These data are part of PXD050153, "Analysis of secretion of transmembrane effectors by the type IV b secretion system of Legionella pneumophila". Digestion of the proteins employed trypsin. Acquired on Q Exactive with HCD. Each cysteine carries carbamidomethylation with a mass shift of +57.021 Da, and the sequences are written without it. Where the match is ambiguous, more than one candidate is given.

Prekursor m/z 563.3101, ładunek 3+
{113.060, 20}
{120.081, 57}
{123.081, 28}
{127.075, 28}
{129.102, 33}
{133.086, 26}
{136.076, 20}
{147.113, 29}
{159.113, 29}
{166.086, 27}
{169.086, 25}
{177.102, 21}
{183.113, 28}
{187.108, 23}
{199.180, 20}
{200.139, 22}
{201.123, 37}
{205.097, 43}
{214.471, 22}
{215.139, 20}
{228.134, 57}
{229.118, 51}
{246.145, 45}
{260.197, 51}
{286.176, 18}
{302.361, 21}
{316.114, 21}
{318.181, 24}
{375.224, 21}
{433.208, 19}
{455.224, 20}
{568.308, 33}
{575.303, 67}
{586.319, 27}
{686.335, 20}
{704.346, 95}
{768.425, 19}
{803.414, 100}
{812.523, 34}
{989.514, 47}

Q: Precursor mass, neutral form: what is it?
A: It comes to 1686.908 Da, via (m/z − 1.00728) × 3.

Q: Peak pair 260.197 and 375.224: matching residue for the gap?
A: They sit 115.027 apart, and that matches aspartate (D) (residue mass 115.027).

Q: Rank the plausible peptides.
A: LNSGTIISVVQ(+0.98)AEDLK
Confidence: 0.99
Other contenders: nothing close

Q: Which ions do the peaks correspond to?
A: 147.113 is y1 | 260.197 is y2 | 375.224 is y3 | 575.303 is y5 | 704.346 is y6 | 803.414 is y7 | 989.514 is y9 | 228.134 is b2 | 586.319 is b6 | 129.102 is y1-H2O | 686.335 is y6-H2O | 455.224 is b5-H2O | 568.308 is b6-H2O | 768.425 is b8-H2O | 200.139 is a2 | 159.113 is SV-CO internal | 183.113 is IS-H2O internal | 187.108 is SV internal | 201.123 is IS internal | 215.139 is TI internal | 229.118 is VQ(+0.98) internal | 286.176 is SVV internal | 316.114 is AED internal

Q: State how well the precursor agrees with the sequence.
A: The m/z calculates to 563.3086, so the error is +2.7 ppm.

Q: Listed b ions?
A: b2 and b6.

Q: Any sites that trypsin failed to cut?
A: It has none.